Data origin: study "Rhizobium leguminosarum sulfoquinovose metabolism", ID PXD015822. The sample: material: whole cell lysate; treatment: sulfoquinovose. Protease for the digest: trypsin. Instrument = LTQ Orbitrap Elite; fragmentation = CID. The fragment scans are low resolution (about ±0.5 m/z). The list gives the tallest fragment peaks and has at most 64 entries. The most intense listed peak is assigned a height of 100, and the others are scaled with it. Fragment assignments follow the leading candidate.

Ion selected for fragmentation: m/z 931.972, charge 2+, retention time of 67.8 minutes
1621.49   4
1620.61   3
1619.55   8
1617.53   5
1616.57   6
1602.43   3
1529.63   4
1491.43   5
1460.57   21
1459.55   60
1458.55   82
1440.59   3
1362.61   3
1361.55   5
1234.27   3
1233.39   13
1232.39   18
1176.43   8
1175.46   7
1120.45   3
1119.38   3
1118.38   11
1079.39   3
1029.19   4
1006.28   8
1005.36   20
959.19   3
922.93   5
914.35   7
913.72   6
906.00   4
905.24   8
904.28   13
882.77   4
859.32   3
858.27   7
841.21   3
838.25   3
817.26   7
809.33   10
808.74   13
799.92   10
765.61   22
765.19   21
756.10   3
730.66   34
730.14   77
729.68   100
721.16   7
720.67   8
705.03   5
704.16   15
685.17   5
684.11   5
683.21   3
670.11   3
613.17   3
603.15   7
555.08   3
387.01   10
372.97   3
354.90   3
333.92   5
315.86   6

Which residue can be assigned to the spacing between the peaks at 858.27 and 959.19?
Observed 100.92, residue mass 101.05, matched to threonine (T).

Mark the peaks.
y(14)++: 729.68
y(14): 1458.55
y(14) 13C: 1459.55
y(15)++: 765.61
y(9): 1005.36
y(12): 1232.39
y(6): 704.16
y(8): 904.28
y(16)++: 808.74
y(12) 13C: 1233.39
y(10): 1118.38
b(4)-H2O: 387.01
y(16)-H2O++: 799.92
y(9) 13C: 1006.28
y(8) 13C: 905.24
b(16): 1619.55
y(7): 817.26
y(11): 1175.46
b(9): 858.27
y(16): 1616.57
b(3): 333.92
parent-H2O++: 922.93
y(6) 13C: 705.03
y(16) 13C: 1617.53
y(15): 1529.63
b(9) 13C: 859.32
b(10): 959.19
y(10) 13C: 1119.38
b(16) 13C: 1620.61
y(3): 372.97
y(14)-H2O: 1440.59
b(7)-H2O: 670.11
b(6)-H2O: 613.17

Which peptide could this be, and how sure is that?
VFSAPEGGLTSLTTEEPK (99%)